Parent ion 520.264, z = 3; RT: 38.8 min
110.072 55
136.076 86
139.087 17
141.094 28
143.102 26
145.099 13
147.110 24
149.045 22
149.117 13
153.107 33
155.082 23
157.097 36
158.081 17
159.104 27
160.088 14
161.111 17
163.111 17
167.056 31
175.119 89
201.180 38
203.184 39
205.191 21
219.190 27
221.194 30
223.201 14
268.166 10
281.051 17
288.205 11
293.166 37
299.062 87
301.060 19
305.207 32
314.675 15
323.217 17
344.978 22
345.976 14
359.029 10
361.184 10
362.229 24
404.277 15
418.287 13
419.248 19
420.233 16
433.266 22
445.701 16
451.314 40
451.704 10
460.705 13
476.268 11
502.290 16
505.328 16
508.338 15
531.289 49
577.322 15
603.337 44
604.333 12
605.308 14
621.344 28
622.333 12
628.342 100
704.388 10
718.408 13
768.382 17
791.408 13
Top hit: [iTRAQ8plex]-GGTTM[Oxidation]YPGIADR
Confidence: confident, 99%
Monoisotopic mass: 1557.7764 Da | Share of listed intensity explained: 32% | Cleavages seen: 8 of 11 | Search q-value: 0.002 | Peptide ends: one end was not made by the enzyme
Annotation: 175.119: y1+; 361.184: y3+; 531.289: y5+; 628.342: y6+; 314.675: y6++; 791.408: y7+; 362.229: b1+; 419.248: b2+; 621.344: b4+; 768.382: b5+; 502.290: b3-H2O+; 603.337: b4-H2O+; 704.388: b5-CH4SO+; 268.166: int PGI; 136.076: Y immonium

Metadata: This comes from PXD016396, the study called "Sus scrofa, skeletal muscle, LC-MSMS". Sample: Sus scrofa domesticus. The sample: run type: fraction series; strain: Duroc x Landrace x Large White crossbred; material: longissimus dorsi skeletal muscle; multiplexed diets: control (1.31% lysine), lysine deficiency (0.83% lysine), lysine rescue, pooled reference; fraction: 14. The protease here was trypsin. Instrument used: Orbitrap Fusion. Fragmentation used: HCD.